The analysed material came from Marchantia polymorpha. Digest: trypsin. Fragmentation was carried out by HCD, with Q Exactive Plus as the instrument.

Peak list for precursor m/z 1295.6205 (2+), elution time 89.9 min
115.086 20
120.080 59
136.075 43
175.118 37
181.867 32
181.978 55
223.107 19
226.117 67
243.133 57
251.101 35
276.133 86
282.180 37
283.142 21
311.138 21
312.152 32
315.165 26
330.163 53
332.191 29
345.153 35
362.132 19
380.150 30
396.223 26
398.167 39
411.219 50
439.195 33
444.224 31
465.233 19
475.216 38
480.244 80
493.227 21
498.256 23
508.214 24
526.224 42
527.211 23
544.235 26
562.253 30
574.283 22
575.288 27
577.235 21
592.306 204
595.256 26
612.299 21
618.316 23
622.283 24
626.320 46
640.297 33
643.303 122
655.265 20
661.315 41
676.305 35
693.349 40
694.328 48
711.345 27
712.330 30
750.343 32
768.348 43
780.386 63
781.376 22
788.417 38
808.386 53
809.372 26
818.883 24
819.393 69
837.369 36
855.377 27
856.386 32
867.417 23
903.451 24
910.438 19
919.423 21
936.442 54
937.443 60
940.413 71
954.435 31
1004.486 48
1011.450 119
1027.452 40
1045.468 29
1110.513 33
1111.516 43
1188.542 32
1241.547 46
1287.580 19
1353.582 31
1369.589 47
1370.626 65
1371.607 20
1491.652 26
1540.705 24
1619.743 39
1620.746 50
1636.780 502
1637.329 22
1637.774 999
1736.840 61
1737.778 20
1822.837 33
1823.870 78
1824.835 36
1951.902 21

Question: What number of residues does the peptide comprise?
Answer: It has 23 residues.

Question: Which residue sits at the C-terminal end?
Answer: The residue is lysine (K).

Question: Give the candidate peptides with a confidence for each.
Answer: LESYFQSVPGLQMVAC[Carbamidomethyl]STPYNAK [high]

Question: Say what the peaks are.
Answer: 332.191 [y3], 592.306 [y5], 693.349 [y6], 780.386 [y7], 940.413 [y8], 1011.450 [y9], 1110.513 [y10], 1241.547 [y11], 1369.589 [y12], 1636.780 [y15], 818.883 [y15++], 1822.837 [y17], 243.133 [b2], 330.163 [b3], 493.227 [b4], 640.297 [b5], 768.348 [b6], 855.377 [b7], 954.435 [b8], 315.165 [y3-NH3], 575.288 [y5-NH3], 676.305 [y12-H2O++], 1619.743 [y15-NH3], 312.152 [b3-H2O], 475.216 [b4-H2O], 622.283 [b5-H2O], 750.343 [b6-H2O], 837.369 [b7-H2O], 936.442 [b8-H2O], 937.443 [b8-NH3], 465.233 [a4], 612.299 [a5], 396.223 [PGLQ internal], 398.167 [SYF internal], 439.195 [YFQ internal], 526.224 [SYFQ internal], 527.211 [ESYF internal], 120.080 [imm F], 136.075 [imm Y], 1111.516 [y10 M+1], 1620.746 [y15-NH3 M+1]
Another precursor seems to contribute: MTPQPGVPAEEAGAAVAAESSTGTWTTVWTDGLTNLDR/3 at m/z 1296.62, with 175.118 [y1], 618.316 [y5], 711.345 [b7], 788.417 [y7], 903.451 [y8], 1951.902 [b21]